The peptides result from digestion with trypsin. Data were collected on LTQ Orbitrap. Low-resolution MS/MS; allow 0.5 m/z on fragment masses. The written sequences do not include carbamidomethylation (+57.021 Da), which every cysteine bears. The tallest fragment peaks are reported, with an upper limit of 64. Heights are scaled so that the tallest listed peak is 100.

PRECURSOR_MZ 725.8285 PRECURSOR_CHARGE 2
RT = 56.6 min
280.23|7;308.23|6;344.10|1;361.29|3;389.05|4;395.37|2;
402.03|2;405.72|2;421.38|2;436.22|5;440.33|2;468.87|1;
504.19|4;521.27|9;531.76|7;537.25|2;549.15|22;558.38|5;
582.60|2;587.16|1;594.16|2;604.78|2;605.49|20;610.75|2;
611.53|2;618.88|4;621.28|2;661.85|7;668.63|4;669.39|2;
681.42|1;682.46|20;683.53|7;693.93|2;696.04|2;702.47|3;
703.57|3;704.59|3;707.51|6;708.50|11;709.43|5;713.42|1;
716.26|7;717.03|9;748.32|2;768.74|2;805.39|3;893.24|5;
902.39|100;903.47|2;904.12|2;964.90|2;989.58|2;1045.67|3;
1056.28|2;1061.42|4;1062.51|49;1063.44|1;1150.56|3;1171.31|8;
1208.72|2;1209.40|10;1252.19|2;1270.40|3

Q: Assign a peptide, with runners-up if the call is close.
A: {"GAIFCPSCYDVR[Label:13C(6)]": "99%"}

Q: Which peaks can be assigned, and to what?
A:
  902.39 y_7
  1062.51 y_8
  549.15 b_5
  605.49 y_9 2+
  1209.40 y_9
  521.27 a_5
  717.03 parent-H2O 2+
  1171.31 b_10
  280.23 y_2
  531.76 y_8 2+
  661.85 y_10 2+
  893.24 b_8
  558.38 y_4
  389.05 b_4
  805.39 y_6
  361.29 a_4
  1270.40 b_11
  1056.28 b_9
  903.47 y_7 isotope
  1063.44 y_8 isotope